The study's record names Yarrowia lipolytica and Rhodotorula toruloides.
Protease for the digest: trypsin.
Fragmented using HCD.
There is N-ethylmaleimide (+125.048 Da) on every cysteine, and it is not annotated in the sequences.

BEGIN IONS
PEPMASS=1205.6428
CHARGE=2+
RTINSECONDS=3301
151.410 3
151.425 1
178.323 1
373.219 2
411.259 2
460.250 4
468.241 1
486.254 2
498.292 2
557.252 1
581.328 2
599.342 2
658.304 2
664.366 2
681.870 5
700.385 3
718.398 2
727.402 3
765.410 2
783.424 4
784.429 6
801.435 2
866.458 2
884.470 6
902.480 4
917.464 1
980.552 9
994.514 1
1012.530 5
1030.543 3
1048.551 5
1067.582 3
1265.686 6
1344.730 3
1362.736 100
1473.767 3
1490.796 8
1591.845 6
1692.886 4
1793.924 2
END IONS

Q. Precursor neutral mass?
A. In daltons, 2409.271, from (m/z − 1.00728) × 2.

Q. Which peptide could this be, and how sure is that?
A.
1) IITTSTTTTQPPTSPVGPGISPTR	0.99

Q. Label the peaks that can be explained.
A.
373.219: y3
411.259: b4-H2O
460.250: y4
498.292: b5-H2O
599.342: b6-H2O
681.870: y14++
700.385: b7-H2O
718.398: b7
727.402: y7
784.429: y8
801.435: b8-H2O
902.480: b9-H2O
980.552: y10
1030.543: b10-H2O
1048.551: b10
1067.582: y11
1265.686: y13
1344.730: y14-H2O
1362.736: y14
1473.767: y15-NH3
1490.796: y15
1591.845: y16
1692.886: y17
1793.924: y18

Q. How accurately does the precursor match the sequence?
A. The error is -1.7 ppm relative to the theoretical m/z of 1205.6448.

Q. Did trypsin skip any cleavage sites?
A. Missed sites: 0.

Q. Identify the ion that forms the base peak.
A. For m/z 1362.736, the assignment is y14: the last 14 residues (PPTSPVGPGISPTR), charge 1+.

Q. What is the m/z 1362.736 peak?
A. Ion y14 is the peak at m/z 1362.736: the last 14 residues (PPTSPVGPGISPTR), charge 1+.